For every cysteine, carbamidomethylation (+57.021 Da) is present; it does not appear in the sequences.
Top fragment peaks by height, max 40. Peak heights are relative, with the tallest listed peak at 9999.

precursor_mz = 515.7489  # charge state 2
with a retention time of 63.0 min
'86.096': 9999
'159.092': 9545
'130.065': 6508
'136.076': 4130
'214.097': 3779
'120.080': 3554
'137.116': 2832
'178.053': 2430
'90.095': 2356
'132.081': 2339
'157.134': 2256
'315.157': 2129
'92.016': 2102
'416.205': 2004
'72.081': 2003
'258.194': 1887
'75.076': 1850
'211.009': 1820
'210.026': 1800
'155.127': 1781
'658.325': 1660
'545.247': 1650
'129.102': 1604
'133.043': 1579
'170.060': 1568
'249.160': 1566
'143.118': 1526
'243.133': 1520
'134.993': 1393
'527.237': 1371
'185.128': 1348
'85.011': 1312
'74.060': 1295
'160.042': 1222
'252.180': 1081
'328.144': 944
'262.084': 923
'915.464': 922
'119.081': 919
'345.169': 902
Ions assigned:
m/z 155.127: y1 +K[+8.0142]
m/z 315.157: y2 +C
m/z 416.205: y3 +T
m/z 545.247: y4 +E
m/z 658.325: y5 +I
m/z 137.116: y1-H2O
m/z 527.237: y4-H2O
m/z 345.169: a2
m/z 74.060: imm(T)
m/z 86.096: imm(L/I)
m/z 133.043: imm(C(cam))
m/z 159.092: imm(W)
Candidate: WWIETCK[+8.0142] (very likely)
Mods: a heavy SILAC label on K7
Precursor mass error: -0.1 ppm
Matched intensity: 39%
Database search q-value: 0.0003
Stretches of unproven order: none

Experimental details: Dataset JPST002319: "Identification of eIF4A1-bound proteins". Material from Homo sapiens was analysed. Enzyme used for proteolysis: trypsin. Mass spectrometer used: Q Exactive.